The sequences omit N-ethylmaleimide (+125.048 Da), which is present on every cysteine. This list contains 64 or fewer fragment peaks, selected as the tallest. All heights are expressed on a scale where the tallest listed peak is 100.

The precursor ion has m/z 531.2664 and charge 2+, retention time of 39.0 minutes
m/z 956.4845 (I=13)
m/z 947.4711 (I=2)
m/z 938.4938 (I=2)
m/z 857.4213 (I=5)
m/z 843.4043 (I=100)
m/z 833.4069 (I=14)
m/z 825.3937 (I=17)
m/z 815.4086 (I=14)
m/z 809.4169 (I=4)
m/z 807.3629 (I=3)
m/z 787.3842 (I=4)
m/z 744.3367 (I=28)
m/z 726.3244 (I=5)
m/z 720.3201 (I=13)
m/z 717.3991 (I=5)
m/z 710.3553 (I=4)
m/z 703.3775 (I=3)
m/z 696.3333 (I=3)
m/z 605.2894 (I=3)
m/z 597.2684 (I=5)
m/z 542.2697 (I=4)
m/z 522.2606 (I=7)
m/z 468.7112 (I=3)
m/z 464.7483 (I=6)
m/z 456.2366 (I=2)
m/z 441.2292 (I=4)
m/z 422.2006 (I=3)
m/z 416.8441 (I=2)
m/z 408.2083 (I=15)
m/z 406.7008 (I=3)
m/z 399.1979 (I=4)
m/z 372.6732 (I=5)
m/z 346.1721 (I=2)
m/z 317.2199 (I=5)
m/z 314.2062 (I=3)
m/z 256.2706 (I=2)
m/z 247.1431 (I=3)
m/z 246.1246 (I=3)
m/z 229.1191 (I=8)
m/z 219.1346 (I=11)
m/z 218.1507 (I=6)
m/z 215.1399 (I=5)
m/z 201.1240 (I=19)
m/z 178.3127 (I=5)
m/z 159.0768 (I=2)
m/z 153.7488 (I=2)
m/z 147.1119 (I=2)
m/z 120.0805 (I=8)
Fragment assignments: 120.08 is imm(F) | 201.12 is y2-H2O | 219.13 is y2 | 247.14 is b2 | 372.67 is b7^2 | 399.20 is y8-H2O^2 | 422.20 is b8^2 | 441.23 is b4 | 522.26 is parent-H2O^2 | 542.27 is b5 | 726.32 is b7-H2O | 744.34 is b7 | 815.41 is a8 | 825.39 is b8-H2O | 843.40 is b8 | 956.48 is b9
Peptide call: FVGHTSDVLS - 0.99
Theoretical neutral mass: 1060.5189 Da
Precursor mass error: -0.6 ppm
Bonds covered: 6 of 9
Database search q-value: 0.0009
Precursor neutral mass: 1060.518 Da
Termini: one end was not made by the enzyme
Residues the ladder does not order: F1-V2, G3-H4, S6-D7

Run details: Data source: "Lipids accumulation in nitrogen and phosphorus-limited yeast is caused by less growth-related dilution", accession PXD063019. The study's record names Yarrowia lipolytica and Rhodotorula toruloides. Proteolysis was carried out with trypsin. The fragments were produced by HCD.